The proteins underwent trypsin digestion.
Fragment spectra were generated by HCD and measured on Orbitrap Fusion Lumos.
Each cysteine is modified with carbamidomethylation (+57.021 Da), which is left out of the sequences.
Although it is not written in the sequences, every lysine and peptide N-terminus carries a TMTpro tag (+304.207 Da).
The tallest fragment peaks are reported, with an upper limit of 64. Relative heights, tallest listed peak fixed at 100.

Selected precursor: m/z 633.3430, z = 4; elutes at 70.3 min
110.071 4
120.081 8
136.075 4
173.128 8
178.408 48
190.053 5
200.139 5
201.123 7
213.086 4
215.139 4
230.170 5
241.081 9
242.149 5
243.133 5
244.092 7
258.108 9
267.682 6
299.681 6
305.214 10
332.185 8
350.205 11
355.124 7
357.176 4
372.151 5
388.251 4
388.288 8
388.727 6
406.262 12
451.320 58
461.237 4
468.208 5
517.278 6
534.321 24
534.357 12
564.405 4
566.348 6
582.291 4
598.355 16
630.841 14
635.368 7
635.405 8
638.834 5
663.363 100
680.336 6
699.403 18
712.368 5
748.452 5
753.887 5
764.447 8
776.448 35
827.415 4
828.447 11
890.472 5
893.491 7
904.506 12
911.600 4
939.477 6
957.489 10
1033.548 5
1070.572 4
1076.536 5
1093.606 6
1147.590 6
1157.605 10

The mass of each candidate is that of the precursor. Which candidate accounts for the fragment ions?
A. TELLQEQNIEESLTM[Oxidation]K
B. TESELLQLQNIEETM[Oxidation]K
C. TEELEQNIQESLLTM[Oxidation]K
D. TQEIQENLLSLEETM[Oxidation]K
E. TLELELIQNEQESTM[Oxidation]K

D, i.e. TQEIQENLLSLEETM[Oxidation]K.

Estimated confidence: high
Explained peaks:
173.128: int(LS-CO)
201.123: int(LS)
215.139: int(EI-CO)
242.149: int(IQ)
243.133: int(EI)
244.092: int(EN)
258.108: int(QE)
267.682: y2-CH4SO++
299.681: y2++
305.214: tag ion
350.205: y3++
357.176: int(ENL)
372.151: int(QEN)
406.262: b1+
451.320: y1+
534.321: b2+
534.357: y2-CH4SO+
598.355: y2+
635.368: a3+
635.405: y3-CH4SO+
663.363: b3+
699.403: y3+
748.452: a4+
764.447: y4-CH4SO+
776.448: b4+
828.447: y4+
893.491: y5-CH4SO+
904.506: b5+
939.477: y5-H2O+
957.489: y5+
1033.548: b6+
1070.572: y6+
1093.606: y7-CH4SO+
1147.590: b7+
1157.605: y7+